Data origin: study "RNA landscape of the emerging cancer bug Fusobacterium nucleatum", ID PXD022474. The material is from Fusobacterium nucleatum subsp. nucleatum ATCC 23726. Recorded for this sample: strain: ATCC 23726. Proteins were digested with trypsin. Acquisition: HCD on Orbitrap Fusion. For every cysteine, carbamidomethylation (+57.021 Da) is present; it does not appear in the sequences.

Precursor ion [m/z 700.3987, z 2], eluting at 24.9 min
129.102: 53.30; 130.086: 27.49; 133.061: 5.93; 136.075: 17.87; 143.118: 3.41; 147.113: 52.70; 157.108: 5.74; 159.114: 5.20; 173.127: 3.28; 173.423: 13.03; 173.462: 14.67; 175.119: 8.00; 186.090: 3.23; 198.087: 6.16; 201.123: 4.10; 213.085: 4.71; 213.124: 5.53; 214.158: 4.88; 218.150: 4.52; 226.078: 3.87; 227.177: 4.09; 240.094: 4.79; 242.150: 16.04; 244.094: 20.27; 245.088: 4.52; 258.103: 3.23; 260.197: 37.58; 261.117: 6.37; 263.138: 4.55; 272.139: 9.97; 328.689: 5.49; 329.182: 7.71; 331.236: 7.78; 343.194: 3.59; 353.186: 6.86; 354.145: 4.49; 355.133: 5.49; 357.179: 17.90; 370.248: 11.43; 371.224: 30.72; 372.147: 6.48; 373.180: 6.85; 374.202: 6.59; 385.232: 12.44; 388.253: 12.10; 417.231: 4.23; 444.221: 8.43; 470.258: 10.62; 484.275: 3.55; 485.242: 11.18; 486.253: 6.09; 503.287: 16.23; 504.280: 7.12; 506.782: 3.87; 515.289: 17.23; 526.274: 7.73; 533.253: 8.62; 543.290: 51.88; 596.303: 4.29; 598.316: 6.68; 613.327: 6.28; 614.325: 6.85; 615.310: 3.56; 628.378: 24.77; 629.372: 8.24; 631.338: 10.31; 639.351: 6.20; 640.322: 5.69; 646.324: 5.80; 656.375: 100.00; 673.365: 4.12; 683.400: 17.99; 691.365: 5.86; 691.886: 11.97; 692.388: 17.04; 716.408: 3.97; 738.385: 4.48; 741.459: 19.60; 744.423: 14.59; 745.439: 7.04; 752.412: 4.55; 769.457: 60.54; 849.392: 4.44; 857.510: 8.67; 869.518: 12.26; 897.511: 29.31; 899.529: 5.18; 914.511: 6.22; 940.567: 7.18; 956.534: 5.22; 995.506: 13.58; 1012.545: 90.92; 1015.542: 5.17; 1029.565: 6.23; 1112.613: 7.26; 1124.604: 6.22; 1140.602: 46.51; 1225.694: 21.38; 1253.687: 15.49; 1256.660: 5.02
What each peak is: b6 = 656.375 | b9 = 1012.545 | b7 = 769.457 | y1-H2O = 129.102 | y1 = 147.113 | b5 = 543.290 | b10 = 1140.602 | y2 = 260.197 | y3-NH3 = 371.224 | b8 = 897.511 | y1-NH3 = 130.086 | a6 = 628.378 | y11-H2O = 1225.694 | int QD = 244.094 | a7 = 741.459 | int LQD = 357.179 | p-NH3(2+) isotope = 692.388 | y4 = 503.287 | int LQ = 242.150 | b11 = 1253.687 | y6 = 744.423 | b9-NH3 = 995.506 | b7(2+) = 385.232 | a8 = 869.518 | y3 = 388.253 | p-NH3(2+) = 691.886 | y3-H2O = 370.248 | int ILQD = 470.258 | y5 = 631.338 | b2 = 272.139 | y7 = 857.510 | b4 = 444.221 | a10 = 1112.613 | y5-NH3 = 614.325 | b3 = 373.180 | y5-H2O = 613.327 | b6-NH3 = 639.351 | y4-NH3 = 486.253 | b6(2+) = 328.689 | int IL = 227.177 | b9(2+) = 506.782
Peptide candidates:
- RDTAVILQDQLK | confident, 99%
PTMs: none
Molecular formula: C60H106N18O20
Precursor mass error: -0.2 ppm
Explained intensity: 71%
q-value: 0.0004
Protein match: ABC transporter, substrate-binding protein, family 5 (oppA3, D5RBV3)
Position in protein: 365-376
Taxon: Fusobacterium nucleatum
Neutral mass: 1398.783 Da